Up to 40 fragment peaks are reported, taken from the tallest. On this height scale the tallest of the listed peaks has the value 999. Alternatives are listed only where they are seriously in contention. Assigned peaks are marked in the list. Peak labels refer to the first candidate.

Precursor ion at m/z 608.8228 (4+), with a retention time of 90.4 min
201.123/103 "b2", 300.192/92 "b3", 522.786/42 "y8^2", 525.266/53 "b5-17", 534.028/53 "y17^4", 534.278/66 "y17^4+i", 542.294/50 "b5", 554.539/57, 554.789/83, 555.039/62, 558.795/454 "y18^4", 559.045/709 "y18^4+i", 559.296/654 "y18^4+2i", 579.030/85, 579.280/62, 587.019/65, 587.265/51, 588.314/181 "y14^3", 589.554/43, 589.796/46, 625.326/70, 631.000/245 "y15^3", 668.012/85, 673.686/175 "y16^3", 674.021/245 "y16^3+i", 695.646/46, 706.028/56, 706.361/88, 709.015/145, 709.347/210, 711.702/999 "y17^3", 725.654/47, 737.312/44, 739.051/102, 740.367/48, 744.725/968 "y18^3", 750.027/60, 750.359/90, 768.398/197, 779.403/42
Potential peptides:
1. SLVNQQSFQDIKPM[+15.9949]RDQIIR, favoured, 75%
Neutral mass: 2431.262 Da

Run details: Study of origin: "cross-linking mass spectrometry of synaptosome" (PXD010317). Biological source: Mus musculus. Experimental condition: run type: fraction series; strain: C57BL/6; material: hippocampus; extract: synaptosome fraction; treatment: DSSO cross-linking; fraction: SCX fraction 18. The digestion used trypsin. The mass spectrometer used was LTQ Orbitrap Elite, with CID as the fragmentation method.